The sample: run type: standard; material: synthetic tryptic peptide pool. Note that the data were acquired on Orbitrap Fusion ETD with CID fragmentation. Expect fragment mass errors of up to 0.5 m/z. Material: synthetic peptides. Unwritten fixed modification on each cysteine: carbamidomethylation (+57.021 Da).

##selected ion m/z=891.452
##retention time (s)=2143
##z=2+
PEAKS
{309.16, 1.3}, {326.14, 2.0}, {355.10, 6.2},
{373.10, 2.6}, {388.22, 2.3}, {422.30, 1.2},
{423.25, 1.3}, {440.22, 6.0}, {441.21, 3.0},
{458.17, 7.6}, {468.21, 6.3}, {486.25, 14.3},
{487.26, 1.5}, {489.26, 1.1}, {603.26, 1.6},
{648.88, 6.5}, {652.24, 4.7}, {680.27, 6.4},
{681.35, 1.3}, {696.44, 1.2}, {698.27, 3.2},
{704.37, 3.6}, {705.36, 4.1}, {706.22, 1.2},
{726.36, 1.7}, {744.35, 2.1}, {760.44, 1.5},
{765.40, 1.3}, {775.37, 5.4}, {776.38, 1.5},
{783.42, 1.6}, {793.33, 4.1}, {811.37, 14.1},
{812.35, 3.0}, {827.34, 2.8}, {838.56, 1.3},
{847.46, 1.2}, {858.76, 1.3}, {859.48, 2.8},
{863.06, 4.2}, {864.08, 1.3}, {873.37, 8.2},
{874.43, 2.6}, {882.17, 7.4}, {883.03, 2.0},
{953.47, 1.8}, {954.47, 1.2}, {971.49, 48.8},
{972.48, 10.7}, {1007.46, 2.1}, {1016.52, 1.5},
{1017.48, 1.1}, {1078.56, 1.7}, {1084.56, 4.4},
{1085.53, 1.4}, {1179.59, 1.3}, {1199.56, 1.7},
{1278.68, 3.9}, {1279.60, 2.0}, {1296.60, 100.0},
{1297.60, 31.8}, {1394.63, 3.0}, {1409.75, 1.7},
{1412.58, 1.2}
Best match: ADIWPDIPVATNTPSGK
P(correct): 0.65
Other possibilities: ADIPWDIPVATNTPSGK, 0.10
Observed mass: 1780.889 Da
Fragment assignments (top candidate): y4 388.22, a4 458.17, b4-H2O 468.21, b4 486.25, b4 iso1 487.26, y5 489.26, y6 603.26, y13^2+ 648.88, b6-H2O 680.27, b6-H2O iso1 681.35, b6 698.27, y7 704.37, y8 775.37, y8 iso1 776.38, b7-H2O 793.33, b7 811.37, b7 iso1 812.35, y10 971.49, y10 iso1 972.48, b9 1007.46, b10 1078.56, y11 1084.56, y11 iso1 1085.53, b11 1179.59, y13-H2O 1278.68, y13 1296.60, y13 iso1 1297.60, b13 1394.63